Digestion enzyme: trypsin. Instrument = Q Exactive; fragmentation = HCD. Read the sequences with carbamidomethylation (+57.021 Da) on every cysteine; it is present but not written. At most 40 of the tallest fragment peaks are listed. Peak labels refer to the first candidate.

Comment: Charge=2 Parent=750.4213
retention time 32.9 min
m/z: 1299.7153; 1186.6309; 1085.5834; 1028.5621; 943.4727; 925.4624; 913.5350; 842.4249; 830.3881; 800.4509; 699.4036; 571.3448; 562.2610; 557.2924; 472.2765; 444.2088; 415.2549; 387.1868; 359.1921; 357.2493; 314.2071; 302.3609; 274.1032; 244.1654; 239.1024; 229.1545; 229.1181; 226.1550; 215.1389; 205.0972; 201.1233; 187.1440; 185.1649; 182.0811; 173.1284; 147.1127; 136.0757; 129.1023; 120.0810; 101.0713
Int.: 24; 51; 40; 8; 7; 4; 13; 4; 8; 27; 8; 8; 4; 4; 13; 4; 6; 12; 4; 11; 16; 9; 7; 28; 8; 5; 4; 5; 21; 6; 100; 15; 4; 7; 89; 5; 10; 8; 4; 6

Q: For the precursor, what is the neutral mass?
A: In daltons, 1498.828, from (m/z − 1.00728) × 2.

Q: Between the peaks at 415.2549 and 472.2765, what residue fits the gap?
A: It works out to 57.0216, which fits glycine (G) (residue mass 57.0215).

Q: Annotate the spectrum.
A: y1 +K at 147.11, y2 +P at 244.17, y3 +L at 357.25, y5 +VD at 571.34, y6 +Q at 699.40, y7 +T at 800.45, y8 +I at 913.54, y10 +GD at 1085.58, y11 +T at 1186.63, y12 +I at 1299.72, b2 +TV at 201.12, b3 +I at 314.21, b4 +T at 415.25, b5 +G at 472.28, b10 at 1028.56, y1-H2O at 129.10, y2-H2O at 226.16, a2 at 173.13, int(IT-CO) at 187.14, int(IT) at 215.14, int(DI) at 229.12, int(TGD) at 274.10, int(ITGD) at 387.19, int(TQVD) at 444.21, imm. Q at 101.07

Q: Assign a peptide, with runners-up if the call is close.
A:
1. TVITGDITQVDLPK - near certain, 99%

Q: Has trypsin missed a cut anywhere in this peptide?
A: There are none.